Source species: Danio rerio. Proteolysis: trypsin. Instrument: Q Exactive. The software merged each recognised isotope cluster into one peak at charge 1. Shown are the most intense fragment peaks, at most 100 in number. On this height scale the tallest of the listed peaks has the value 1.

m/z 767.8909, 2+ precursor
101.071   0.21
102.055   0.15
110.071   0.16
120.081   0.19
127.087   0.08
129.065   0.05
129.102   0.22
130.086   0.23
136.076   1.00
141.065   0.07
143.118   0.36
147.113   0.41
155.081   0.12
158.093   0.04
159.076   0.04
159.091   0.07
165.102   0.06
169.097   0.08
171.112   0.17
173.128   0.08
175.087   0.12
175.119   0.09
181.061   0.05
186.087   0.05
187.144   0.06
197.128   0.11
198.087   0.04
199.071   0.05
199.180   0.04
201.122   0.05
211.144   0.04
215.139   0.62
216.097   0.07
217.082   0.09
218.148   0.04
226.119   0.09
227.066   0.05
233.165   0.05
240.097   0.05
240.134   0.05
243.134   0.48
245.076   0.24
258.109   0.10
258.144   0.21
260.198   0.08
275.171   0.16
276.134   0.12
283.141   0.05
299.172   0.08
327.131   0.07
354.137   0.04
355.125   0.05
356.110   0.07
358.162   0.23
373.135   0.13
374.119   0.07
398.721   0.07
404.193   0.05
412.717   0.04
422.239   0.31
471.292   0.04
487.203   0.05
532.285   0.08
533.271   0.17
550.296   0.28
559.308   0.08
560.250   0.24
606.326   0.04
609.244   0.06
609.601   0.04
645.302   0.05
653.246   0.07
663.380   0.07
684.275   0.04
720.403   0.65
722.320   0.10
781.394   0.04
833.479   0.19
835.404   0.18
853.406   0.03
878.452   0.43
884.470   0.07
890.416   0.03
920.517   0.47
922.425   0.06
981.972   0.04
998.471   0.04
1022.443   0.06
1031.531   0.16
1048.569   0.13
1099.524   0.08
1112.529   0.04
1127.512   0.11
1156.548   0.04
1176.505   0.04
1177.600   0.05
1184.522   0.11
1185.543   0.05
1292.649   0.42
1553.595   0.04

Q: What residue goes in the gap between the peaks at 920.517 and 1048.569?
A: The gap equals 128.052 and corresponds to glutamine (Q), which has a residue mass of 128.059.

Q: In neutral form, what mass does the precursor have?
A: Neutral mass = 2 × (m/z − 1.00728) = 1533.767 Da.

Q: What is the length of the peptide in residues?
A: 13 residues long.

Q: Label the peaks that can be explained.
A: 101.071 is imm. Q | 102.055 is imm. E | 120.081 is imm. F | 129.102 is y1-H2O | 130.086 is y1-NH3 | 143.118 is int LG-CO | 147.113 is y1 | 171.112 is int LG | 173.128 is int SL-CO | 198.087 is int QS-H2O | 201.122 is int SL | 215.139 is a2 | 216.097 is int QS | 217.082 is int ED-CO | 227.066 is int ED-H2O | 240.097 is int EQ-H2O | 243.134 is b2 | 245.076 is int ED | 258.109 is int EQ | 258.144 is y2-NH3 | 275.171 is y2 | 276.134 is int QF | 299.172 is int GIQ | 355.125 is int DEQ-H2O | 356.110 is int EDE-H2O | 358.162 is b3 | 373.135 is int DEQ | 374.119 is int EDE | 404.193 is int QFQ | 422.239 is y3 | 487.203 is b4 | 532.285 is y4-H2O | 533.271 is y4-NH3 | 550.296 is y4 | 663.380 is y5 | 684.275 is b6-H2O | 720.403 is y6 | 833.479 is y7 | 920.517 is y8 | 1048.569 is y9 | 1292.649 is y11

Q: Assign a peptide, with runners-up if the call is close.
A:
#1 IEDEQSLGIQFQK (0.99)

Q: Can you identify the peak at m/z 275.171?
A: The signal at m/z 275.171 corresponds to y2, namely the last 2 residues (QK), charge 1+.